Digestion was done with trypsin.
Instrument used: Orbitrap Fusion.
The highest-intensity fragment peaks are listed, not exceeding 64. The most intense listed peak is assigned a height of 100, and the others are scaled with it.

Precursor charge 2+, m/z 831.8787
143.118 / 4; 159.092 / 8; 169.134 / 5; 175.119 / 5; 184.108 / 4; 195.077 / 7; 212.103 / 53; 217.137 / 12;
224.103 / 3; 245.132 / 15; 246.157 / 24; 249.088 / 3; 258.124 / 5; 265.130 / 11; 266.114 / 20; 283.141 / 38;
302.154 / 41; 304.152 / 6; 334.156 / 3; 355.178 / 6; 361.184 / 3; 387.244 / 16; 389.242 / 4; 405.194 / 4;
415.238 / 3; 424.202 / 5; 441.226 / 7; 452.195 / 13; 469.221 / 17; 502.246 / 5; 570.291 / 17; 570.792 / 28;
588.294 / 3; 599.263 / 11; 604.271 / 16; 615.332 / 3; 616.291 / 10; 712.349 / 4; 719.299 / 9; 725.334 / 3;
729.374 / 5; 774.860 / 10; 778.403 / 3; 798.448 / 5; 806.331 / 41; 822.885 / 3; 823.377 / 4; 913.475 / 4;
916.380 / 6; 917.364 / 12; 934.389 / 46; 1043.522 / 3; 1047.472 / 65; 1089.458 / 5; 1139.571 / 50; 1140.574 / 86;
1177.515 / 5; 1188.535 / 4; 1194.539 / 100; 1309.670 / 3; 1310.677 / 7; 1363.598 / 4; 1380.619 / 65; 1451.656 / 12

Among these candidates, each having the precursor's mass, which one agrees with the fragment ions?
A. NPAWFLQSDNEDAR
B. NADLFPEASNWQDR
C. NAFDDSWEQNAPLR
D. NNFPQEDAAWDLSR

Answer: A (NPAWFLQSDNEDAR). b and y ion matches: 17 for A, 3 for B, 2 for C and 3 for D.

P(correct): 0.99
Ion assignments:
y1	175.119
y2	246.157
y3	361.184
y5	604.271
y6	719.299
y7	806.331
y8	934.389
y9	1047.472
y10	1194.539
y11	1380.619
y12	1451.656
y13 2+	774.860
b2	212.103
b3	283.141
b4	469.221
b5	616.291
b6	729.374
y8-H2O	916.380
y8-NH3	917.364
y10-NH3	1177.515
y11-NH3	1363.598
b2-NH3	195.077
b3-H2O	265.130
b3-NH3	266.114
b4-NH3	452.195
b5-NH3	599.263
b6-NH3	712.349
a2	184.108
a4	441.226
a5	588.294
int AW	258.124
int WF	334.156
int PAW	355.178
int AWF	405.194
int PAWF	502.246
int PAWFL	615.332
W immonium	159.092